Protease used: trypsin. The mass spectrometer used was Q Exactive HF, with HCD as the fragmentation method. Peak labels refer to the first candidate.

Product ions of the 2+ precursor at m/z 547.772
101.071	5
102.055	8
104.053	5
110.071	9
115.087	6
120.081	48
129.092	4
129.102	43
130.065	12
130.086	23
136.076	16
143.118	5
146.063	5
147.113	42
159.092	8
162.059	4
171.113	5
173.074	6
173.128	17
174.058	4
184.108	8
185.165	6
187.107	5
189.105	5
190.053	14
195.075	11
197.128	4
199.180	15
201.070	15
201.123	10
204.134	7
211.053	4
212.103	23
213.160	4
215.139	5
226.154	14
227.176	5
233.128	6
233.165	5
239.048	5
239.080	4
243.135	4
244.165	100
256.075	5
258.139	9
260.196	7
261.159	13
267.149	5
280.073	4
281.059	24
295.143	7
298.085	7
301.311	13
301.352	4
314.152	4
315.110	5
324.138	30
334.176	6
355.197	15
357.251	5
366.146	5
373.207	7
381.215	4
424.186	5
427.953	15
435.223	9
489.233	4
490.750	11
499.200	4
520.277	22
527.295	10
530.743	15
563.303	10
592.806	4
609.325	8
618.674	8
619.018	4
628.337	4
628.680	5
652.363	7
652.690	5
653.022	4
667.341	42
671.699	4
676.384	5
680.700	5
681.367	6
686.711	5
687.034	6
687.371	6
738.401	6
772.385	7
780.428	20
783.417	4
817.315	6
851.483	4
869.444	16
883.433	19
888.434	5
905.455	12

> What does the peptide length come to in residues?
Length: 9 residues.

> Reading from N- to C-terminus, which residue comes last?
K, lysine.

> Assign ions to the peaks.
y1 +K = 147.11 | y2 +P = 244.17 | y3 +E = 373.21 | y4 +F = 520.28 | y5 +F = 667.34 | y5++ = 334.18 | y6 +I = 780.43 | y7 +C = 883.43 | y8++ +P = 490.75 | b2 +NP = 212.10 | b3 +C = 315.11 | y1-H2O = 129.10 | y1-NH3 = 130.09 | y2-H2O = 226.15 | y3-H2O = 355.20 | b2-NH3 = 195.08 | b3-NH3 = 298.09 | a2 = 184.11 | int(PCI) = 314.15 | int(FFE) = 424.19 | immonium E = 102.06 | immonium F = 120.08

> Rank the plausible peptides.
- NPCIFFEPK	0.99
Probably mixed in: IIPYLDAYK, charge 2, m/z 548.31; its peaks: b2 = 227.18 | y3 = 381.22 | y5 = 609.33 | y6 = 772.39 | y7 = 869.44